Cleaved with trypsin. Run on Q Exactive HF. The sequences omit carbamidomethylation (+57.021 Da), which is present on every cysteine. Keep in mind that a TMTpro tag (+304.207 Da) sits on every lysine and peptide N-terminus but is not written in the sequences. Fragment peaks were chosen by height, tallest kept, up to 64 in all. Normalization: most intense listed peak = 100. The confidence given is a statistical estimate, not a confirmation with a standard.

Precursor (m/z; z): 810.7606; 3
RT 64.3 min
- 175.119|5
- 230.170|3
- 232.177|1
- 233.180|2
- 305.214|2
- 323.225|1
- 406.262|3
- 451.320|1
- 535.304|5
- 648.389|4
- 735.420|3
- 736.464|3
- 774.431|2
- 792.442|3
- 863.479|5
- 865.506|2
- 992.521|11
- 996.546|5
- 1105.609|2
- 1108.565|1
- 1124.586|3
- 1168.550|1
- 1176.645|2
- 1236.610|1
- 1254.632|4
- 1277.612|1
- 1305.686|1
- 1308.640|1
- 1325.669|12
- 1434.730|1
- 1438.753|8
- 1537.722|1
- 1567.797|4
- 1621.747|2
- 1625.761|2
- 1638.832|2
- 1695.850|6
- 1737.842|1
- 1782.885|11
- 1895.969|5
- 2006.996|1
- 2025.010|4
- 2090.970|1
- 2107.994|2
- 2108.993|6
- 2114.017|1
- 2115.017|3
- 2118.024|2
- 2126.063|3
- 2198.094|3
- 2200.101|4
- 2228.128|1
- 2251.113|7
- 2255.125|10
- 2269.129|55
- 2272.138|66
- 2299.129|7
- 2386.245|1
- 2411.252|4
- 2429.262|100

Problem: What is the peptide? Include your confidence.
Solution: TEISGAEIAEEMEKER
Match confidence: 99%

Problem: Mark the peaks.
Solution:
  175.119 y1
  305.214 intact tag
  406.262 b1
  535.304 b2
  648.389 b3
  735.420 b4
  736.464 y3
  774.431 b5-H2O
  792.442 b5
  863.479 b6
  865.506 y4
  992.521 b7
  996.546 y5
  1105.609 b8
  1108.565 y6-NH3
  1176.645 b9
  1236.610 y7-H2O
  1254.632 y7
  1305.686 b10
  1308.640 y8-NH3
  1325.669 y8
  1434.730 b11
  1438.753 y9
  1567.797 y10
  1638.832 y11
  1695.850 y12
  1782.885 y13
  1895.969 y14
  2006.996 y15-H2O
  2025.010 y15

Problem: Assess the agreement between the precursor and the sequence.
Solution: The expected m/z is 810.7608, making the error -0.2 ppm.